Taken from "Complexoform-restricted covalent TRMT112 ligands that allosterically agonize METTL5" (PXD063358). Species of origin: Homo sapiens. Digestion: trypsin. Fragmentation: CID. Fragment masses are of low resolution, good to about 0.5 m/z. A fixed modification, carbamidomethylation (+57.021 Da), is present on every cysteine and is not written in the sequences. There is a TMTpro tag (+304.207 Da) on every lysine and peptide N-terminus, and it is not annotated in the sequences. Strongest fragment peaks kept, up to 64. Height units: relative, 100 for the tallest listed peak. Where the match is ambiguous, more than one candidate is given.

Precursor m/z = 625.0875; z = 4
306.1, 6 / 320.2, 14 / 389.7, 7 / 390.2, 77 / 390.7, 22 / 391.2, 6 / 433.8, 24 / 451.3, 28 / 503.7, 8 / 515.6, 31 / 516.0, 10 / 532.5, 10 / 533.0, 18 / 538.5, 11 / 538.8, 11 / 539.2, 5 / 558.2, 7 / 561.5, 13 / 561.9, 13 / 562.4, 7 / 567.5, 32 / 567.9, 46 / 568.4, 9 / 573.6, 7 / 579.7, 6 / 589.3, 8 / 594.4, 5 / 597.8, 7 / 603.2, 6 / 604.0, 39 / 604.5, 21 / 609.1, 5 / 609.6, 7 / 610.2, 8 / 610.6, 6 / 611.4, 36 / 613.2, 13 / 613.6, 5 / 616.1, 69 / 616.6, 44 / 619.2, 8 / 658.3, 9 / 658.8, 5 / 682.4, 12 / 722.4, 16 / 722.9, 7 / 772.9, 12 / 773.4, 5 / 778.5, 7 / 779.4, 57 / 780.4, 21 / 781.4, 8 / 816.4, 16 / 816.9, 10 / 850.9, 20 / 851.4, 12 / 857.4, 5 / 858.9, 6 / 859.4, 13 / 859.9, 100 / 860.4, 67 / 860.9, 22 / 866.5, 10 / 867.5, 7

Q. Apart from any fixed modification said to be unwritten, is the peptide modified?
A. None.

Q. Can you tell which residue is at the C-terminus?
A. Lysine (K)

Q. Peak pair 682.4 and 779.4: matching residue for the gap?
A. The distance between the peaks is 97.0, which fits the residue mass of proline (P), 97.1.

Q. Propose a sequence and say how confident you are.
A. RGPEVTSQGVQTSSPACK
Conf.: 99%

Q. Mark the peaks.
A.
- 390.2: y4^2+
- 433.8: y5^2+
- 451.3: y1
- 594.4: y2-NH3
- 609.1: b9^2+
- 611.4: y2
- 658.3: b10^2+
- 682.4: y3
- 722.4: b11^2+
- 772.9: b12^2+
- 779.4: y4
- 780.4: y4 13C
- 816.4: b13^2+
- 859.9: b14^2+
- 866.5: y5
- 867.5: y5 13C

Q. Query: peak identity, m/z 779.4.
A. The signal at m/z 779.4 corresponds to y4, namely the last 4 residues (PACK), charge 1+.

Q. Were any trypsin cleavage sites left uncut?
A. Missed cleavage count: 1; located after R1.

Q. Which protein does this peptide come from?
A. Ataxin-2 (ATXN2, Q99700), residues 876 to 893.